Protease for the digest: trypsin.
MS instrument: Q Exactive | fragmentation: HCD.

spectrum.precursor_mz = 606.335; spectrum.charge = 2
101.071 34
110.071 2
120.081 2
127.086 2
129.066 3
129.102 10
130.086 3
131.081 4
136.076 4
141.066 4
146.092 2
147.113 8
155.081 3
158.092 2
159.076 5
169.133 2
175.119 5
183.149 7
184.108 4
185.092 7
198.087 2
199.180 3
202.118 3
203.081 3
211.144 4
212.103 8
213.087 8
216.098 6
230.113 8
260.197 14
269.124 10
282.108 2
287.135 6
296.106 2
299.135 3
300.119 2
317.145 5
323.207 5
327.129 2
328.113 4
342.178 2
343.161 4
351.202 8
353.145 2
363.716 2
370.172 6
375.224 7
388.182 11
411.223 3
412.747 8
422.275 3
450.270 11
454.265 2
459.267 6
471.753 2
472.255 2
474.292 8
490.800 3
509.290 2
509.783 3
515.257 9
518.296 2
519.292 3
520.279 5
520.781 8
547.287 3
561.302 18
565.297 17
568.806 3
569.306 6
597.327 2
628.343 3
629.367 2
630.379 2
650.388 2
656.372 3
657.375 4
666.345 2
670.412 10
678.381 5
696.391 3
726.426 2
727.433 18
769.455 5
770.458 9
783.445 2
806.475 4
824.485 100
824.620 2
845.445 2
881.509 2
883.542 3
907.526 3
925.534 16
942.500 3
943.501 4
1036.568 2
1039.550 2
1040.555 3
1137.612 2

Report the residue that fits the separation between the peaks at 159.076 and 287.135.
The two peaks differ by 128.059; this matches glutamine (Q), residue mass 128.059.

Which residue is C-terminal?
K, lysine.

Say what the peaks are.
y1+ = 147.113; y2+ = 260.197; y3+ = 375.224; y4+ = 474.292; y6+ = 670.412; y7+ = 727.433; y8+ = 824.485; y8++ = 412.747; y9+ = 925.534; b2+ = 159.076; b3+ = 287.135; b4+ = 388.182; y1-H2O+ = 129.102; y1-NH3+ = 130.086; y8-H2O+ = 806.475; y9-H2O+ = 907.526; y9-H2O++ = 454.265; y10-NH3+ = 1036.568; y10-H2O++ = 518.296; b2-H2O+ = 141.066; b3-H2O+ = 269.124; b4-H2O+ = 370.172; a2+ = 131.081; precursor-H2O++ = 597.327; int PG-CO = 127.086; int PG = 155.081; int SQ-H2O = 198.087; int QT-CO = 202.118; int QT-H2O = 212.103; int SQ = 216.098; int QT = 230.113; int SQT-H2O = 299.135; int SQT = 317.145; int PGPV = 351.202; int PVVD = 411.223; int PGPVV = 450.270; int PGPVVD = 565.297; imm(Q) = 101.071

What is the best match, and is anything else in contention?
ASQTPGPVVDLK
Conf.: 0.99

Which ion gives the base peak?
m/z 824.485 corresponds to y8+, i.e. the last 8 residues (PGPVVDLK), charge 1+.

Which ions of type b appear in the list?
b2, b3 and b4.